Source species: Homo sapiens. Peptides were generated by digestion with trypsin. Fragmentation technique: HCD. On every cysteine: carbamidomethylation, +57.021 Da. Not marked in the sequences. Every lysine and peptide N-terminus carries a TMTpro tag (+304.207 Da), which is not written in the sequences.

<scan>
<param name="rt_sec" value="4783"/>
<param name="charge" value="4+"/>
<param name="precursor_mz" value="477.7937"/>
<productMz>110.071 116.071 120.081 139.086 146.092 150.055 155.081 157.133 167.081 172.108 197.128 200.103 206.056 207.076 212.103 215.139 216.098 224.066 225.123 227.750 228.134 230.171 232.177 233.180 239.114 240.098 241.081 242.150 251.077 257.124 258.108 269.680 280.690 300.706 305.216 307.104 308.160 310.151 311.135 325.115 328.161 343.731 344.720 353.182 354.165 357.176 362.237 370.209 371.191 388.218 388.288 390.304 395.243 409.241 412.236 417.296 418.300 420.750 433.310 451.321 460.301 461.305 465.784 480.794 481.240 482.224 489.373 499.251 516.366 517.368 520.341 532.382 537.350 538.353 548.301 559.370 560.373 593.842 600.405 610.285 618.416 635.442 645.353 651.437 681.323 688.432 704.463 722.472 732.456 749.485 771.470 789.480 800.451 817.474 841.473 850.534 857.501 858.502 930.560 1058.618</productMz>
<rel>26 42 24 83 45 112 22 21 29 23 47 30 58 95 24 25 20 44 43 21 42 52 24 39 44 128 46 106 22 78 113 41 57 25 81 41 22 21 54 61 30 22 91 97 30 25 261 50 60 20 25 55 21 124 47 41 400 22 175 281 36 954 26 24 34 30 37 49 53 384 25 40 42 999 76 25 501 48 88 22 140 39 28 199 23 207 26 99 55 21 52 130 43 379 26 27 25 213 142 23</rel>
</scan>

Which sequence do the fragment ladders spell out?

The precursor ion at m/z 477.7937 carries charge 4+, so its neutral mass is 1907.146 Da.

With water plus a proton (19.018) as the starting point, the y ladder from the C-terminus reads:
y1 451.321: +432.303 = K(+304.21)
y2 538.353: +87.032 = S
y3 651.437: +113.084 = L/I
y4 722.472: +71.035 = A
y5 850.534: +128.062 = Q
Remainder from the last y ion to MH+: 1057.62 = a gap that this step does not resolve

The b-ion series, read from the N-terminus, with a start of 1.007 (one proton):
b1 362.237: +361.230 = G with the terminal +304.21
b2 461.305: +99.068 = V
b3 560.373: +99.068 = V
b4 688.432: +128.059 = Q
b5 817.474: +129.042 = E
b6 930.560: +113.086 = L/I
b7 1058.618: +128.058 = Q

GVVQELQQAISK is the matched peptide, and its calculated mass is 1907.134 Da. The masses do not tell L from I, so that choice is not read from the ladders.

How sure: near certain
Fragment ions:
ion	m/z
y1	451.321
y2	538.353
y2(2+)	269.680
y3	651.437
y4	722.472
y5	850.534
b1	362.237
b2	461.305
b3	560.373
b4	688.432
b5	817.474
b6	930.560
b7	1058.618
y2-H2O	520.341
y4-H2O	704.463
y6-H2O(2+)	480.794
b5-NH3	800.451
a2	433.310
a3	532.382
a5	789.480
int(QA-CO)	172.108
int(QA)	200.103
int(VQ)	228.134
int(QE-H2O)	240.098
int(LQ)	242.150
int(QQ)	257.124
int(QE)	258.108
int(QQA)	328.161
int(QEL-H2O)	353.182
int(VQE)	357.176
int(LQQ)	370.209
int(QEL)	371.191
int(QELQ)	499.251
cleaved tag	305.216